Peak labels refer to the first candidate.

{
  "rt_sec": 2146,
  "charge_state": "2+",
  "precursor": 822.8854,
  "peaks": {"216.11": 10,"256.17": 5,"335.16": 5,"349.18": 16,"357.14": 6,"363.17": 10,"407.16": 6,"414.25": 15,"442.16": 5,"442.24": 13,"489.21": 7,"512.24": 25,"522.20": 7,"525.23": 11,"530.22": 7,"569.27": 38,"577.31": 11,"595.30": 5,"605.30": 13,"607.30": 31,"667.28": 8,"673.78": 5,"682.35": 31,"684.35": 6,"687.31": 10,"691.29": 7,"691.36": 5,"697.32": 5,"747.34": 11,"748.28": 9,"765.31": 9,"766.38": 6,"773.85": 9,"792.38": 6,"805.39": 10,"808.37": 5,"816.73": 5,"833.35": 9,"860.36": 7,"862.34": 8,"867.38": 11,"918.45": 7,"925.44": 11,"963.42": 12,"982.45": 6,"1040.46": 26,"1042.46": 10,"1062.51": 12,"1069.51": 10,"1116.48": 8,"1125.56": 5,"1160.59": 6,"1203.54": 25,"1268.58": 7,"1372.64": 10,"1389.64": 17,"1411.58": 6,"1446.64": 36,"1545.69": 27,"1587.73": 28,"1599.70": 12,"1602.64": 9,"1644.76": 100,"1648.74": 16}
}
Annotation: 349.18 [y3+ +SSR] | 512.24 [y4+ +Y] | 569.27 [y5+ +G] | 682.35 [y6+ +I] | 925.44 [y8+ +NE] | 1040.46 [y9+ +D] | 1203.54 [y10+ +Y] | 1446.64 [y12+ +GW] | 1545.69 [y13+ +V] | 256.17 [b3+ +VVG] | 442.24 [b4+ +W] | 605.30 [b5+ +Y] | 963.42 [b8+ +DNE] | 1116.48 [b10-NH3+] | 414.25 [a4+] | 577.31 [a5+] | 1644.76 [parent+] | 522.20 [int GWYD]
Top candidate: VVGWYDNEIGYSSR [secure]
PTMs: none; Elemental formula: C74H105N19O24; Monoisotopic mass: 1643.7580 Da; Bonds covered: 10 of 13; Precursor neutral mass: 1643.756 Da; Order not fixed by the main ion series: N7-E8, S12-R14

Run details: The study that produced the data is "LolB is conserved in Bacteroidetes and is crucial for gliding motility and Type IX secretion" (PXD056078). The sample was sourced from Flavobacterium johnsoniae. Proteolysis was carried out with trypsin. MS instrument: timsTOF Pro.